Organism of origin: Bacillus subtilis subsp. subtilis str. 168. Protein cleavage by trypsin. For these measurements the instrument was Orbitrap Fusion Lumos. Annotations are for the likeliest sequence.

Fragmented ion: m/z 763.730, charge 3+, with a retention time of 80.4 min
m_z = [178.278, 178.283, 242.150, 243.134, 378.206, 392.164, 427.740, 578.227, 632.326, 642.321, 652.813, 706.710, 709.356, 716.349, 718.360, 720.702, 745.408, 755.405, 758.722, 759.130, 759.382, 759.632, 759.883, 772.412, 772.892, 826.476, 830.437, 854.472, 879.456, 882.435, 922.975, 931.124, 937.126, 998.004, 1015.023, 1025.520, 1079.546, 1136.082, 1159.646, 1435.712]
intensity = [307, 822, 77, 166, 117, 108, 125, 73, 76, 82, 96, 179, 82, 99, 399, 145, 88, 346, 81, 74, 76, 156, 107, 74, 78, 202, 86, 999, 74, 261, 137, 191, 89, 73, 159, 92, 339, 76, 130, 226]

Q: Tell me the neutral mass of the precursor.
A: Take the m/z, subtract 1.00728, multiply what remains by 3, and you get 2288.168 Da.

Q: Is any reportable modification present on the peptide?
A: Yes, the peptide is modified: oxidation on M10.

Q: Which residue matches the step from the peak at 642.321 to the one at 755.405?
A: It works out to 113.084, which fits leucine or isoleucine (L/I) (residue mass 113.084).

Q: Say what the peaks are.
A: 854.47 (b7+), 718.36 (y12++), 755.41 (b6+), 1079.55 (b18++), 1435.71 (y12+), 826.48 (a7+), 243.13 (b2+), 1015.02 (b17++), 427.74 (b7++), 378.21 (b6++), 392.16 (int(PFM(ox))), 759.88 (y13-NH3++ isotope), 716.35 (b12++), 745.41 (y6+), 709.36 (y12-H2O++), 642.32 (b5+), 772.89 (b13++), 242.15 (int(QL)), 759.38 (y13-NH3++), 632.33 (y5+), 879.46 (y15-H2O++), 578.23 (int(PFM(ox)EG))

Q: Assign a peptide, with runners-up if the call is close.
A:
1. ELRDQLVPFM(ox)EGLLNKEEI (prob. 99%)

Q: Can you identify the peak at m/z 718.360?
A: m/z 718.360, ion y12++, the last 12 residues (PFMEGLLNKEEI), charge 2+.

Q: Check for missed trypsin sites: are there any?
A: 2; cleavage was missed after R3 and K16.

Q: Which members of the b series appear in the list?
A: b2, b5, b6, b7, b12, b13, b17 and b18.

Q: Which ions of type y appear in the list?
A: y5, y6 and y12.